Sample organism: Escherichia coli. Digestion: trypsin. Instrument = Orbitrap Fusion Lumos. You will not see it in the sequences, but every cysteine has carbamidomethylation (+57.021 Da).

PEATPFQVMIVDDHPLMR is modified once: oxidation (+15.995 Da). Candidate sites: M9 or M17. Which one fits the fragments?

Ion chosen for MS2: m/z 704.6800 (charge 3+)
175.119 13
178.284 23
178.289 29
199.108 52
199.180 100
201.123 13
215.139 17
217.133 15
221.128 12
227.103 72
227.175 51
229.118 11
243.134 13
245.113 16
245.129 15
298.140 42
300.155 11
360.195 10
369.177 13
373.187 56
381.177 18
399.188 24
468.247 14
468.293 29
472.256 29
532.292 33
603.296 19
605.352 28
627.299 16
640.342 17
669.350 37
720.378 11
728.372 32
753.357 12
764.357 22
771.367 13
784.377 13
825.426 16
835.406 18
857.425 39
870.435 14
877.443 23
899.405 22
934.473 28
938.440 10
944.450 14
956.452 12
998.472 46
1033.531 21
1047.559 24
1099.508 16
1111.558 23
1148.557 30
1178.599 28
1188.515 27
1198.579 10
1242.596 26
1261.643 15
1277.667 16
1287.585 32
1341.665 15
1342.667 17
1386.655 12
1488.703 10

The answer is M17, corresponding to PEATPFQVMIVDDHPLM(+15.99)R. Checked against y4 at 532.292, y5 at 669.350 and y8 at 998.472: M17 fits, no fit for M9.

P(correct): 0.99
Ions assigned: y1 at 175.119, y4 at 532.292, y5 at 669.350, y6 at 784.377, y7 at 899.405, y8 at 998.472, y9 at 1111.558, y10 at 1242.596, y11 at 1341.665, y14(2+) at 857.425, b2 at 227.103, b3 at 298.140, b4 at 399.188, b7 at 771.367, b8 at 870.435, y4-64 at 468.293, y5-64 at 605.352, y6-64 at 720.378, y7-64 at 835.406, y8-64 at 934.473, y9-64 at 1047.559, y10-64 at 1178.599, y11-64 at 1277.667, y14-64(2+) at 825.426, b4-18 at 381.177, b7-18 at 753.357, a2 at 199.108, internal-PFQ at 373.187, internal-PFQV at 472.256, internal-PFQVM at 603.296, y11 M+1 at 1342.667